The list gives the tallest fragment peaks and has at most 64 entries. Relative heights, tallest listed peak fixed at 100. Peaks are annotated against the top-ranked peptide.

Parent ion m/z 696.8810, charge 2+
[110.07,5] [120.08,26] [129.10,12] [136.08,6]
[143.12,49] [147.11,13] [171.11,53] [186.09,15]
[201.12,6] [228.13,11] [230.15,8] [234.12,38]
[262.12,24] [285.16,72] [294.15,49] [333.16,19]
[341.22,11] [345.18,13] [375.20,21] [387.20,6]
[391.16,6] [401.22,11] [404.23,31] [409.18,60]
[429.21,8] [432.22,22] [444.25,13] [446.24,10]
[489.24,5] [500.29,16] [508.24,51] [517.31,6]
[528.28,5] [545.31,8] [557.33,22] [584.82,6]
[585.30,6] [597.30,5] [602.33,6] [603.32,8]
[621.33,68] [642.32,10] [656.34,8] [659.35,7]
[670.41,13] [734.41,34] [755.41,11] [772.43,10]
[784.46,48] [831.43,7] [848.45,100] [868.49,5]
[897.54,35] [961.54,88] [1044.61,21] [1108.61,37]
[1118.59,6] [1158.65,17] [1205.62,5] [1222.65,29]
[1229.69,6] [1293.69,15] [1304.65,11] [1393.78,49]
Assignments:
ion	m/z
y1 +K	147.11
y2 +M(ox)	294.15
y3 +D	409.18
y4 +V	508.24
y5 +L	621.33
y6 +I	734.41
y7 +N	848.45
y8 +L	961.54
y9 +F	1108.61
y10 +N	1222.65
y11 +A	1293.69
b2 +VA	171.11
b3 +N	285.16
b4 +F	432.22
b5 +L	545.31
b6 +N	659.35
b7 +I	772.43
y1-H2O	129.10
y2-CH4SO	230.15
y3-CH4SO	345.18
y3-H2O	391.16
y4-CH4SO	444.25
y5-CH4SO	557.33
y5-H2O	603.32
y6-CH4SO	670.41
y7-CH4SO	784.46
y7-NH3	831.43
y8-CH4SO	897.54
y9-CH4SO	1044.61
y10-CH4SO	1158.65
y10-NH3	1205.62
y11-CH4SO	1229.69
b5-NH3	528.28
b6-NH3	642.32
b7-NH3	755.41
b8-NH3	868.49
a2	143.12
a4	404.23
a5	517.31
internal AN	186.09
internal LN	228.13
internal NF-CO	234.12
internal NF	262.12
internal ANF	333.16
internal LNI	341.22
internal NFL	375.20
internal ANFL	446.24
internal NFLN	489.24
Imm-F	120.08
Sequence: VANFLNILVDM(ox)K
Confidence: secure
Elemental formula: C63H105N15O18S
Precursor error: -0.6 ppm
Share of listed intensity explained: 89%
Bond coverage: 11 of 11
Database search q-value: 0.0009
Measured neutral mass: 1391.747 Da
Termini: one end was not made by the enzyme
Order not shown by the fragments: none

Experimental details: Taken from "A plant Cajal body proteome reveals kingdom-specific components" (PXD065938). Species of origin: Nicotiana benthamiana. Experimental condition: material: leaf nuclear fractions and isolated Cajal bodies; extract: fluorescence-activated sorted nuclei and particles, crosslink reversed; method: label-free, Orbitrap Exploris 480, top20 HCD; pooled peak list. Digestion protease: trypsin. Peaks come from MaxQuant's processed lists, in which most multiply charged fragments are given as 1+.